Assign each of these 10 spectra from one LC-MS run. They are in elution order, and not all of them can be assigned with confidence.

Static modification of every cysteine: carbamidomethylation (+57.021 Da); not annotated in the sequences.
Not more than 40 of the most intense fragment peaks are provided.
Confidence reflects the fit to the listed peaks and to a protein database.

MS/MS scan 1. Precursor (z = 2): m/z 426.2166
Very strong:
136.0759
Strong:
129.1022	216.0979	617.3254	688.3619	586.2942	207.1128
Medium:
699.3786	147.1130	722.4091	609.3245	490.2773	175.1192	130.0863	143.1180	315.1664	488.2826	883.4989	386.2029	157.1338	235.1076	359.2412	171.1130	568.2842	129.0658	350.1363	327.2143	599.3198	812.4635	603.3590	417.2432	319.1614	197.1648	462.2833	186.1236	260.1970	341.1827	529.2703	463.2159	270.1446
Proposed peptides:
  YAEVNQK	highly likely, 90%
Intensity explained: 50%
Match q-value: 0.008
Fragment assignments:
immonium Y 136.0759
y1-H2O 129.1022
y5 617.3254
y6 688.3619
a2 207.1128
y1 147.1130
y1-NH3 130.0863
y4 488.2826
b2 235.1076
y5-H2O 599.3198
b4 463.2159

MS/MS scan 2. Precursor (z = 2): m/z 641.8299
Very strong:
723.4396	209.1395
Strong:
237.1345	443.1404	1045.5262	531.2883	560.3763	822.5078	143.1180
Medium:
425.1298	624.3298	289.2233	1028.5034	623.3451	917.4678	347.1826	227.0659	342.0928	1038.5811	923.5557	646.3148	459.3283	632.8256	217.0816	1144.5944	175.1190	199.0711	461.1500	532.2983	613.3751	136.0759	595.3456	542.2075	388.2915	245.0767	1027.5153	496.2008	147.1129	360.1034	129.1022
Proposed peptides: unknown

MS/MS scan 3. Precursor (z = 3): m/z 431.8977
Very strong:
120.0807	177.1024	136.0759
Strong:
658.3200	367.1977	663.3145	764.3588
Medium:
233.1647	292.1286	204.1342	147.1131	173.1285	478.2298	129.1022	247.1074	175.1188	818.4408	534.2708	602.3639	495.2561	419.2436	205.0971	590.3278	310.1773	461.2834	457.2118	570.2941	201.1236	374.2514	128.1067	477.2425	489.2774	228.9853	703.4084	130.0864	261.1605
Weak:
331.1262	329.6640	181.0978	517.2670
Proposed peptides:
  FLSQDLESAKR	almost certain, 98%
Intensity explained: 28%
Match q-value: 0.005
Fragment assignments:
immonium F 120.0807
a2 233.1647
y1 175.1188
y7 818.4408
y5 590.3278
y4 461.2834
y3 374.2514
y6 703.4084
b2 261.1605
internal SQD 331.1262
y9++ 517.2670

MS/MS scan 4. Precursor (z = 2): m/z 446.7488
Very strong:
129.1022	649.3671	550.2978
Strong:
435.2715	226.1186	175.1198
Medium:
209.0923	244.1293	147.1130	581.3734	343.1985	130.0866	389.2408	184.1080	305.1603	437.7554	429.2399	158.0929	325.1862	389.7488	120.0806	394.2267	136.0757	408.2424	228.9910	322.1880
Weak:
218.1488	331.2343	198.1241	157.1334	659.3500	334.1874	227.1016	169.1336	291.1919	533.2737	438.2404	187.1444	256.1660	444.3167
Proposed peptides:
  DKVDIFR	almost certain, 98%
Intensity explained: 54%
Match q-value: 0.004
Fragment assignments:
y5 649.3671
y4 550.2978
y3 435.2715
b2-H2O 226.1186
y1 175.1198
b2 244.1293
b3 343.1985
y2-NH3 305.1603
y1-NH3 158.0929
y5++ 325.1862
immonium F 120.0806
y2 322.1880
b2-NH3 227.1016
y4-NH3 533.2737
p-NH3++ 438.2404

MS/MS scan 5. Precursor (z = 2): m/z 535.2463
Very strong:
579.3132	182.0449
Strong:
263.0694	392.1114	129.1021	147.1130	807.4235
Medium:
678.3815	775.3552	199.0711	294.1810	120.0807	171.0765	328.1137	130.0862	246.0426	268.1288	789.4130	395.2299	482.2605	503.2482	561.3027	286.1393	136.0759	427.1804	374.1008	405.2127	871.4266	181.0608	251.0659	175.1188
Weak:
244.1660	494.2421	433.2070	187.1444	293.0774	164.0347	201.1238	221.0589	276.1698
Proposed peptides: no reliable match

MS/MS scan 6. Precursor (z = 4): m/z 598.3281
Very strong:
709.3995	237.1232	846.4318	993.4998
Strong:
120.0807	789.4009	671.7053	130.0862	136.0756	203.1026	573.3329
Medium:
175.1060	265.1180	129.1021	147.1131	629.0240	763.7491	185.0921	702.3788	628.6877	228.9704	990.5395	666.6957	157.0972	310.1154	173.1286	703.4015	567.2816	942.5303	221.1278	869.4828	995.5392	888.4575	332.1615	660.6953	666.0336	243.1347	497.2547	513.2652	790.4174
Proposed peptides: no confident match

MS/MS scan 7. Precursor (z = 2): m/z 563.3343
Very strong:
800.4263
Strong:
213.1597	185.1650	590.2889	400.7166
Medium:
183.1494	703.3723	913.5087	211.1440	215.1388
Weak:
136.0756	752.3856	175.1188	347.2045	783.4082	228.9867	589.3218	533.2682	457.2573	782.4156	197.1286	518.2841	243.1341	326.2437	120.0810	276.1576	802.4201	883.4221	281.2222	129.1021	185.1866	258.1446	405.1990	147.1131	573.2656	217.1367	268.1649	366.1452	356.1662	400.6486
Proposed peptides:
  VIIPIGGEATR	almost certain, 98%
Intensity explained: 87%
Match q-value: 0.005
Fragment assignments:
y8 800.4263
b2 213.1597
a2 185.1650
y6 590.2889
y8++ 400.7166
internal IP-CO 183.1494
y7 703.3723
y9 913.5087
internal IP 211.1440
y1 175.1188
y3 347.2045
y5 533.2682
y9++ 457.2573
y8-H2O 782.4156
b3 326.2437
y6-NH3 573.2656
internal PIG 268.1649

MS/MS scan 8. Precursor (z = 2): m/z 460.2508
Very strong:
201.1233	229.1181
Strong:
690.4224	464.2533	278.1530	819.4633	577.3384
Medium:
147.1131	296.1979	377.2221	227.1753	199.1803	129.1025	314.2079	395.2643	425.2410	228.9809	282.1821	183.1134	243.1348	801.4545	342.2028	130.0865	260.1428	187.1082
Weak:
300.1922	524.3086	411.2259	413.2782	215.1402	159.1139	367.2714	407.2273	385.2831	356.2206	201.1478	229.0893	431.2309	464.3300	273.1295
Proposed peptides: no confident match

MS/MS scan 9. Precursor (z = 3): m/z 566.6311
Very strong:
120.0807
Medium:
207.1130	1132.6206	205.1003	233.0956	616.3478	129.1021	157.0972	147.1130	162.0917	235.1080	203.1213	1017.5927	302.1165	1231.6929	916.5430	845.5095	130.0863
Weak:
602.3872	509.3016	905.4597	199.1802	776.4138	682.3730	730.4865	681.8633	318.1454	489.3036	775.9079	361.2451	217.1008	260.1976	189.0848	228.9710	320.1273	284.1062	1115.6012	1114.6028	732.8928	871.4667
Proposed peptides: not identified

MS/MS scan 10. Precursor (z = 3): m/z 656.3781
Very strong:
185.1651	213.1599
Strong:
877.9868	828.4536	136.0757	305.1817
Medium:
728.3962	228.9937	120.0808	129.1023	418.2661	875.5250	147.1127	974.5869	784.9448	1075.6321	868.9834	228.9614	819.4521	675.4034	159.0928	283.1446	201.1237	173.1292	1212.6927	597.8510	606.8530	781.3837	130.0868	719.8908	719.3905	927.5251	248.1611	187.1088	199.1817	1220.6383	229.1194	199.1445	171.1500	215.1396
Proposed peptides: no reliable match

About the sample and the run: The sample: organism: Metallosphaera javensis; material: whole cells; treatment: none (host monoculture). Enzyme used for proteolysis: trypsin. Fragmentation by HCD; spectra measured on Orbitrap Exploris 480.